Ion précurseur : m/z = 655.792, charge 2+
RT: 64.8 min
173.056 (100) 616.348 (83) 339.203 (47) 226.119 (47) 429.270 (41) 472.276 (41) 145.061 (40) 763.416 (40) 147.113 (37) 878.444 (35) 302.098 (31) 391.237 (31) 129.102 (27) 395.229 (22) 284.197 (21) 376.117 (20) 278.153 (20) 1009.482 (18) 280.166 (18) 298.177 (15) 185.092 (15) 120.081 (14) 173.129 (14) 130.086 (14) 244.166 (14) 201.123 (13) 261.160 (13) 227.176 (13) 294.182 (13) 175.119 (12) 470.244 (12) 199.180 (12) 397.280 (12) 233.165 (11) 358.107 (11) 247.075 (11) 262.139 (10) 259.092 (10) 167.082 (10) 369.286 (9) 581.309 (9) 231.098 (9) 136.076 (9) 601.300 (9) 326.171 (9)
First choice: [Carbamyl]-EEMDFPQLMK (near certain)
Formula: C56H87N13O19S2 | Theoretical neutral mass: 1309.5683 Da | Cleavages seen: 8 of 9 | Source protein: Eukaryotic translation initiation factor 3 subunit D (EIF3D, O15371) | Residues: 172-181 | Species: Homo sapiens
Annotation: b1 at 173.056, y5 at 616.348, int(PQL) at 339.203, int(PQ) at 226.119, a1 at 145.061, y6 at 763.416, y1 at 147.113, y7 at 878.444, b2 at 302.098, y3 at 391.237, y1-H2O at 129.102, int(EMD) at 376.117, y2 at 278.153, y8 at 1009.482, Imm-F at 120.081, y1-NH3 at 130.086, int(PQLM) at 470.244, int(EMD-H2O) at 358.107, int(MD) at 247.075

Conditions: Sample origin: Homo sapiens. The enzyme used for digestion was trypsin. Fragmented by HCD.